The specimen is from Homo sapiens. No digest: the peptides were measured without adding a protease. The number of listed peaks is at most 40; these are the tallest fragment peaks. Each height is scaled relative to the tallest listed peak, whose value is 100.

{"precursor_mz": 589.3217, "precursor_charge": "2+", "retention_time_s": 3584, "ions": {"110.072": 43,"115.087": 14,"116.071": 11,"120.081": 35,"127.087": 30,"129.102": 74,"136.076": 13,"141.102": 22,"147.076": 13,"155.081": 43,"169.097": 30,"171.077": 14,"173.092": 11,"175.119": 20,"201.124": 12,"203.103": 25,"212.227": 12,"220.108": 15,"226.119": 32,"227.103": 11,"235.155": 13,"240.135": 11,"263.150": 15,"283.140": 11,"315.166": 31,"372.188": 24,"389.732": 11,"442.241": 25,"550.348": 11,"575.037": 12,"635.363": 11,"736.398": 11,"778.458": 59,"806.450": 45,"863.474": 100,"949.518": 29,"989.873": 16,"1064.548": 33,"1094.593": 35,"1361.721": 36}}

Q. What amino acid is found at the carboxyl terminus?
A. Alanine, A.

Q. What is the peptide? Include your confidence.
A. {"IDGRPGPIGPAGA": "99%"}

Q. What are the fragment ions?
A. 863.474 [b9+] | 778.458 [a8+] | 806.450 [b8+] | 1064.548 [y12+] | 226.119 [GPA internal] | 315.166 [y4+] | 949.518 [y11+] | 442.241 [b4+] | 372.188 [y5+] | 147.076 [y2+] | 201.124 [a2+] | 736.398 [y9+] | 283.140 [GPAG internal]

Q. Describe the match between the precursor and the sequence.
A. We calculate m/z 589.3198, so the error is +3.2 ppm.

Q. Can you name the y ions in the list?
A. y2, y4, y5, y9, y11 and y12.

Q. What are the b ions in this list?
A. b4, b8 and b9.

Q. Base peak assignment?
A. m/z 863.474, ion b9+, the first 9 residues (IDGRPGPIG), charge 1+.